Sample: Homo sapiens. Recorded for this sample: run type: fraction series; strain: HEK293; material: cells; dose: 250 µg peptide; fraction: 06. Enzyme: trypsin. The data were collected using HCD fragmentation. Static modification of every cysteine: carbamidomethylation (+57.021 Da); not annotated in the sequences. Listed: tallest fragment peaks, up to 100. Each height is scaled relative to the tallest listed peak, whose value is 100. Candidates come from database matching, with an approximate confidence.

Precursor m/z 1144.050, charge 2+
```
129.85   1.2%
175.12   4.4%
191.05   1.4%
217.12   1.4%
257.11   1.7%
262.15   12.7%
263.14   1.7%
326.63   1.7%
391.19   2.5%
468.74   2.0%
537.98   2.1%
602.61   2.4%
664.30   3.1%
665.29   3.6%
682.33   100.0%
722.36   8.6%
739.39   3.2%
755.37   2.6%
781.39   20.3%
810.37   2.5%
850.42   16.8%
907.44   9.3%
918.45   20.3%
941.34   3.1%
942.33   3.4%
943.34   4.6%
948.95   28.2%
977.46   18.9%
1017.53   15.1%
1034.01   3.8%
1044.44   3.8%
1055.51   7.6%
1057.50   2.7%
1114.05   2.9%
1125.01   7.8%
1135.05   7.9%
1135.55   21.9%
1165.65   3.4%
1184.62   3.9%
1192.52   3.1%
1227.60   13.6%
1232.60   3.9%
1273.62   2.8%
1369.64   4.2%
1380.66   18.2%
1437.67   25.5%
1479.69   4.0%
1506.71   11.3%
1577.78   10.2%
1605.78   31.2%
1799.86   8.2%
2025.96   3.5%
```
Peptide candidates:
  GYLGPPHQGPPMHHVPGHESR, very strong, 99%
Calculated mass: 2286.0865 Da; Matched intensity: 80%; Protein: Cleavage stimulation factor subunit 2 (CSTF2, P33240); Taxon: Homo sapiens; Measured neutral mass: 2286.085 Da; Stretches of unproven order: G1-Y2, P6-H7, P10-M12, P16-H18
Fragment annotation: 175.12 -> y1, 262.15 -> y2, 391.19 -> b4, 665.29 -> y6-NH3, 682.33 -> y6, 722.36 -> b7, 781.39 -> y7, 850.42 -> b8, 907.44 -> b9, 918.45 -> y8, 948.95 -> b18(2+), 977.46 -> y18(2+), 1034.01 -> y19(2+), 1055.51 -> y9, 1135.05 -> prec-H2O(2+), 1135.55 -> prec-NH3(2+), 1232.60 -> b12, 1369.64 -> b13, 1380.66 -> y12, 1437.67 -> y13, 1506.71 -> b14, 1577.78 -> a15, 1605.78 -> b15, 1799.86 -> y16, 2025.96 -> b19